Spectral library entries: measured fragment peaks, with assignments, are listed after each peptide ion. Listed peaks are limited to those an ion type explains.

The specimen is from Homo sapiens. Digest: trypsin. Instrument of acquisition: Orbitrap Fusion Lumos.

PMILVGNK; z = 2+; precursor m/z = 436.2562
(774.452, 45) (y7),(643.413, 70) (y6),(554.336, 5) (b5),(530.329, 52) (y5),(513.304, 5) (y5-NH3),
(455.269, 12) (b4),(417.246, 46) (y4),(358.215, 16) (internal-MIL),(342.184, 32) (b3),(326.240, 4) (internal-ILV),
(318.177, 55) (y3),(301.151, 9) (y3-NH3),(271.140, 6) (internal-VGN),(261.155, 21) (y2),(245.131, 17) (internal-MI),
(244.129, 9) (y2-NH3),(229.100, 81) (b2),(227.175, 15) (internal-IL),(217.136, 30) (internal-MI-CO),(213.159, 7) (internal-LV),
(201.105, 100) (a2),(199.180, 8) (internal-IL-CO),(185.164, 7) (internal-LV-CO),(147.112, 18) (y1),(130.086, 9) (y1-NH3),
(129.102, 49) (y1-H2O),(104.052, 4) (immonium M)
Reliability: 99%

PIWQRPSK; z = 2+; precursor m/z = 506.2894
(914.520, 22) (y7),(897.499, 2) (y7-NH3),(801.437, 100) (y6),(784.414, 6) (y6-NH3),(783.429, 2) (y6-H2O),
(681.384, 2) (b5),(615.358, 15) (y5),(597.349, 1) (y5-H2O),(497.780, 3) (parent-NH3²⁺),(497.288, 1) (parent-H2O²⁺),
(487.299, 5) (y4),(471.247, 4) (internal-WQR),(457.765, 6) (y7²⁺),(433.238, 1) (b7²⁺),(401.222, 6) (y6²⁺),
(397.224, 2) (b3),(392.709, 2) (y6-NH3²⁺),(331.198, 4) (y3),(234.145, 3) (y2),(211.144, 21) (b2),
(183.149, 67) (a2),(159.091, 5) (immonium W),(147.113, 4) (y1),(130.086, 2) (y1-NH3),(129.102, 4) (y1-H2O)
Reliability: 99%